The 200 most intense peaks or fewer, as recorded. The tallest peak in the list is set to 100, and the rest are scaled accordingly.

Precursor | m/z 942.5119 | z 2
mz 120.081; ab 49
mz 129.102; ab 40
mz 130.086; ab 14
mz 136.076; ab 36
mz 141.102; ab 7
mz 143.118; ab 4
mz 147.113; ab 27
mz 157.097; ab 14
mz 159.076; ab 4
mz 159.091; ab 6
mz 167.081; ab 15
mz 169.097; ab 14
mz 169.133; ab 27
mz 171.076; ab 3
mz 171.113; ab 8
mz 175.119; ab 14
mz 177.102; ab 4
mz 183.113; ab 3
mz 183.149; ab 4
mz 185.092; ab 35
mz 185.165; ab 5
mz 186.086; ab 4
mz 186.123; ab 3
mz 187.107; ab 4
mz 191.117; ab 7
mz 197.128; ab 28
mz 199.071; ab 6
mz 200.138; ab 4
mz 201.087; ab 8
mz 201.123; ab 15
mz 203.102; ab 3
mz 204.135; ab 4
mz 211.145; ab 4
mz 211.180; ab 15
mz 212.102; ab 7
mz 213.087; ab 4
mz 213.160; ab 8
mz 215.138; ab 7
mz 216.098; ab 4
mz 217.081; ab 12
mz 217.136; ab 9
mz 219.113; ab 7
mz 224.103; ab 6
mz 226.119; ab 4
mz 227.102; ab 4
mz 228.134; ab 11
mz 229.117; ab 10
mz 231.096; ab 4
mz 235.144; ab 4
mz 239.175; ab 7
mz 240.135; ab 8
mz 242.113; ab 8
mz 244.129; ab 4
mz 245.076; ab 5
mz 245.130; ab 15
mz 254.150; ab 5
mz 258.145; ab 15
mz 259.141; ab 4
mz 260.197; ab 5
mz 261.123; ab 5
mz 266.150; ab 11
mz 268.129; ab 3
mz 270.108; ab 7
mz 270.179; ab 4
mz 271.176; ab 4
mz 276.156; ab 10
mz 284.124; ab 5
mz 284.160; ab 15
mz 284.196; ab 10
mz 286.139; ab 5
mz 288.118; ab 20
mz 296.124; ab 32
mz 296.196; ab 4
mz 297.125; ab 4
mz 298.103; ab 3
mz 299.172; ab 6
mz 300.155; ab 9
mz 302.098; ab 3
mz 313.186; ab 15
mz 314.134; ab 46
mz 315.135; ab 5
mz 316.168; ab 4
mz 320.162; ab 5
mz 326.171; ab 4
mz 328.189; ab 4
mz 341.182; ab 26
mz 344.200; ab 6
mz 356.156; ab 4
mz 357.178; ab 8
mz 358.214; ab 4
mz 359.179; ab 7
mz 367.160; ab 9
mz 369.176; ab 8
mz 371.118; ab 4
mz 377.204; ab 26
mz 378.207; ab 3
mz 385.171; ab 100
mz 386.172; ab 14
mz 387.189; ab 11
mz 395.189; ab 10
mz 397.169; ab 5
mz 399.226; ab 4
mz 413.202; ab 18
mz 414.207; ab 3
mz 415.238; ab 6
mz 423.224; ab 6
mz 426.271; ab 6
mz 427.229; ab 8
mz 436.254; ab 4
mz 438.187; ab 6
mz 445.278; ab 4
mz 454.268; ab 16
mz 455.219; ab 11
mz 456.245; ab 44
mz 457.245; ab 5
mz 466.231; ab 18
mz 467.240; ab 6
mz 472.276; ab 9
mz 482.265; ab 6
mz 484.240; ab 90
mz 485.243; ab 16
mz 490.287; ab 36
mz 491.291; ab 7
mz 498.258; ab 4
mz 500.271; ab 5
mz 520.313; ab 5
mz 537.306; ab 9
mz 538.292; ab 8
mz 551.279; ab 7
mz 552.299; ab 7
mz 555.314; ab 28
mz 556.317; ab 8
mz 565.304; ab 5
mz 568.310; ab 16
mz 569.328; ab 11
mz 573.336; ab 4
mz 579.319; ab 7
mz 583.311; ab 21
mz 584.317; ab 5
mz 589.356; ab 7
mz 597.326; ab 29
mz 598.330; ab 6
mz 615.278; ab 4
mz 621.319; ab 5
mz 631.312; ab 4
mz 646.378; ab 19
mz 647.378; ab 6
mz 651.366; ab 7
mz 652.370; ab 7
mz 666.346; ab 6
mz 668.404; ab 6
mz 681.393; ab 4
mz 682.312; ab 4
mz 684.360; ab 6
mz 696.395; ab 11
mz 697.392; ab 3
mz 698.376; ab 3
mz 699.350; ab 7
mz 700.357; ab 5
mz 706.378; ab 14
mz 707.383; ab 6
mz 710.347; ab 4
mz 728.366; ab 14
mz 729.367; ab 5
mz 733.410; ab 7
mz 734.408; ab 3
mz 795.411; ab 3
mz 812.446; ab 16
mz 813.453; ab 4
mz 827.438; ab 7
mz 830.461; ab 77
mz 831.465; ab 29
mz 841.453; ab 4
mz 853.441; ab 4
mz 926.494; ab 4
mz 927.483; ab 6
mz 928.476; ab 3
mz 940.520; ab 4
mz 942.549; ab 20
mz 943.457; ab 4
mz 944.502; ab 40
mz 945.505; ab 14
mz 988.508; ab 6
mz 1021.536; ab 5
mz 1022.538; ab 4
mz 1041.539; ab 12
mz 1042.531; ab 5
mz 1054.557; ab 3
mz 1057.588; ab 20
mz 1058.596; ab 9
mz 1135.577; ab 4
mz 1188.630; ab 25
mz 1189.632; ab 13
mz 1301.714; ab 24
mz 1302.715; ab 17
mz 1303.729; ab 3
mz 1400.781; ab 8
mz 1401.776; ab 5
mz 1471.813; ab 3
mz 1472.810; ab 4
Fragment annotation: 147.113 y_1 +K | 276.156 y_2 +E | 377.204 y_3 +T | 490.287 y_4 +L | 589.356 y_5 +V | 646.378 y_6 +G | 733.410 y_7 +S | 830.461 y_8 +P | 944.502 y_9 +N | 1057.588 y_10 +I | 1188.630 y_11 +M | 1301.714 y_12 +L | 651.366 y_12^2 | 1400.781 y_13 +V | 1471.813 y_14 +A | 197.128 b_2 +VP | 284.160 b_3 +S | 413.202 b_4 +E | 484.240 b_5 +A | 583.311 b_6 +V | 696.395 b_7 +L | 827.438 b_8 +M | 940.520 b_9 +I | 1054.557 b_10 +N | 129.102 y_1-18 | 130.086 y_1-17 | 258.145 y_2-18 | 472.276 y_4-18 | 812.446 y_8-18 | 926.494 y_9-18 | 927.483 y_9-17 | 266.150 b_3-18 | 395.189 b_4-18 | 466.231 b_5-18 | 565.304 b_6-18 | 169.133 a_2 | 456.245 a_5 | 555.314 a_6 | 224.103 int. PSG-18 | 226.119 int. SGV-18 | 242.113 int. PSG | 244.129 int. SGV | 270.108 int. SEA-18 | 270.179 int. GVL | 284.196 int. AVL | 288.118 int. SEA | 296.124 int. PSE-18 | 300.155 int. EAV | 314.134 int. PSE | 341.182 int. PSGV | 344.200 int. VLM | 356.156 int. NPSG | 358.214 int. LMI | 385.171 int. PSEA | 387.189 int. SEAV | 415.238 int. AVLM | 454.268 int. PSGVL | 597.326 int. PSEAVL | 297.125 int. PSE-18 M+1 | 315.135 int. PSE M+1 | 378.207 y_3 M+1 | 386.172 int. PSEA M+1 | 414.207 b_4 M+1 | 457.245 a_5 M+1 | 467.240 b_5-18 M+1 | 485.243 b_5 M+1 | 491.291 y_4 M+1 | 556.317 a_6 M+1 | 584.317 b_6 M+1 | 598.330 int. PSEAVL M+1 | 647.378 y_6 M+1 | 697.392 b_7 M+1 | 734.408 y_7 M+1 | 813.453 y_8-18 M+1 | 831.465 y_8 M+1 | 945.505 y_9 M+1 | 1058.596 y_10 M+1 | 1189.632 y_11 M+1 | 1302.715 y_12 M+1 | 1303.729 y_12 M+2 | 1401.776 y_13 M+1 | 1472.810 y_14 M+1
Candidates: {"VPSEAVLMINPSGVLTEK": "high, 99%"}
Modified residues: none
Molecular formula: C83H142N20O27S
Monoisotopic mass: 1883.0074 Da
Share of listed intensity explained: 61%
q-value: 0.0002
Protein match: Signal peptide peptidase SppA (sppA, Q73QY7)
Residues: 57-74
Organism: Treponema denticola

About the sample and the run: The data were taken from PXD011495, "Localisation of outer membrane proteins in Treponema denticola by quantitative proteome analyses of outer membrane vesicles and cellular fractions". The sample derives from Treponema denticola ATCC 35405. Experimental condition: strain: ATCC 35405. Enzyme: trypsin. Data were collected on Q Exactive.